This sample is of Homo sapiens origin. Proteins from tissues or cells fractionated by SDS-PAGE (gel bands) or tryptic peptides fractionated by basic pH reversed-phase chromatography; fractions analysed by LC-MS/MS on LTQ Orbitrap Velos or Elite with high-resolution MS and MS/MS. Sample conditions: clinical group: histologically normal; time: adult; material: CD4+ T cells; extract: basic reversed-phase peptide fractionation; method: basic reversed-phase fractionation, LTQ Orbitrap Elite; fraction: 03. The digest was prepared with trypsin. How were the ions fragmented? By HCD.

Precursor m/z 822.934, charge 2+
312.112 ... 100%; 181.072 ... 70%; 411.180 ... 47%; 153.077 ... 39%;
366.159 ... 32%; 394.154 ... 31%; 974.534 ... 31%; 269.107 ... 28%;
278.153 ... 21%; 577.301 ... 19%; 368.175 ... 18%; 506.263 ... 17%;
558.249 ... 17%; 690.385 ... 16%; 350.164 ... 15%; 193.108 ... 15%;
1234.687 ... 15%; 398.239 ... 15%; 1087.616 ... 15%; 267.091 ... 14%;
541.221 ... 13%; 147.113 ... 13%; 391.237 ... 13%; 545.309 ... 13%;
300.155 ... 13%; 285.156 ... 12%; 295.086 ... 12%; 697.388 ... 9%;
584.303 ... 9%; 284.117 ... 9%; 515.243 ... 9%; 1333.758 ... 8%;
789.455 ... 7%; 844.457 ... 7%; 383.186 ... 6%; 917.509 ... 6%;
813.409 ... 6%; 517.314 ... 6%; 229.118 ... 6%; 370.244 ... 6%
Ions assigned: 147.113 y1, 278.153 y2, 391.237 y3, 506.263 y4, 577.301 y5, 690.385 y6, 789.455 y7, 917.509 y9, 974.534 y10, 1087.616 y11, 1234.687 y12, 1333.758 y13, 181.072 b1, 312.112 b2, 411.180 b3, 558.249 b4, 153.077 a1, 284.117 a2, 383.186 a3, 229.118 internal DI, 285.156 internal GGAV, 300.155 internal LAD
Match: (+43.01)-HMVFLGGAVLADIMK
Conf.: 99%
Alternative assignments: none found
Molecular formula: C74H121N19O19S2 | Explained intensity: 66% | Protein: Actin-related protein 2 (ACTR2, P61160) | Position in protein: 352-366 | Organism: Homo sapiens | Measured neutral mass: 1643.853 Da | Order taken from the database: G7-A8